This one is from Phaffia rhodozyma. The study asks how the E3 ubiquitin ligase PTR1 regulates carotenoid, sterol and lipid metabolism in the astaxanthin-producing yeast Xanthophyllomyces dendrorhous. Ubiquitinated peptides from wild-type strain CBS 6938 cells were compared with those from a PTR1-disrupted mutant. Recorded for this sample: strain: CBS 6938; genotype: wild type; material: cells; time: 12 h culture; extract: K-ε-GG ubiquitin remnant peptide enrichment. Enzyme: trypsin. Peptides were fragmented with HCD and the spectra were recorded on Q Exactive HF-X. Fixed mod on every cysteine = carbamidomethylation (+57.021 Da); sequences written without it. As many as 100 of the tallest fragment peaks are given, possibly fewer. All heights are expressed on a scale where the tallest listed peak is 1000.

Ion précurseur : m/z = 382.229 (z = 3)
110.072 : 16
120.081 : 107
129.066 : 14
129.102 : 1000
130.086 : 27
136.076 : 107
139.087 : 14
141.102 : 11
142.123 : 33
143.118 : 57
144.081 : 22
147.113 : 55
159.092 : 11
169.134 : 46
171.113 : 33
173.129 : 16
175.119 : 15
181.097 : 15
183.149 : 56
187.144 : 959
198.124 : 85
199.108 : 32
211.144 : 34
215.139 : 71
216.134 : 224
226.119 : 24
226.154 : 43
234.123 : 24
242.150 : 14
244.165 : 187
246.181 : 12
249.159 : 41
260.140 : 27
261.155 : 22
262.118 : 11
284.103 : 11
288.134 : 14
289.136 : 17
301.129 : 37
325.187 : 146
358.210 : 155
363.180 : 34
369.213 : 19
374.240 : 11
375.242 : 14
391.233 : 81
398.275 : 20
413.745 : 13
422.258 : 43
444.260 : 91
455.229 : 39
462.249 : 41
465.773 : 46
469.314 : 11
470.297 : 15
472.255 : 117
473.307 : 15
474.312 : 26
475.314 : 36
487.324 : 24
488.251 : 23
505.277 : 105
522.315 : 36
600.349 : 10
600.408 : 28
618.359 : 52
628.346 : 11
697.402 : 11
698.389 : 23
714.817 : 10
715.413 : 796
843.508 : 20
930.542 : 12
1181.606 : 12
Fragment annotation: 147.11 y1 +K, 244.17 y2 +P, 391.23 y3 +F, 505.28 y4 +N, 618.36 y5 +I, 715.41 y6 +P, 358.21 y6++, 843.51 y7 +K, 422.26 y7++, 930.54 y8 +S, 465.77 y8++, 522.32 y9++ +L, 215.14 b2 +TL, 129.10 y1-H2O, 130.09 y1-NH3, 226.15 y2-H2O, 488.25 y4-NH3, 698.39 y6-NH3, 413.75 y7-NH3++, 369.21 b7-NH3++, 187.14 a2, 183.15 internal PI-CO, 198.12 internal SK-H2O, 211.14 internal PI, 216.13 internal SK, 234.12 internal NF-CO, 262.12 internal NF, 325.19 internal PIN, 472.26 internal PINF, 120.08 immonium F
Peptide: TLSKPINFPK
Est. probability: 0.99
Monoisotopic mass: 1143.6652 Da
Intensity explained: 80%
Bonds covered: 9 of 9
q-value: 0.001
Protein match: 3-hydroxyanthranilate 3,4-dioxygenase (BNA1, A0A0F7SSL1)
Measured neutral mass: 1143.665 Da
Cleavage: one end was not made by the enzyme
Order not shown by the fragments: none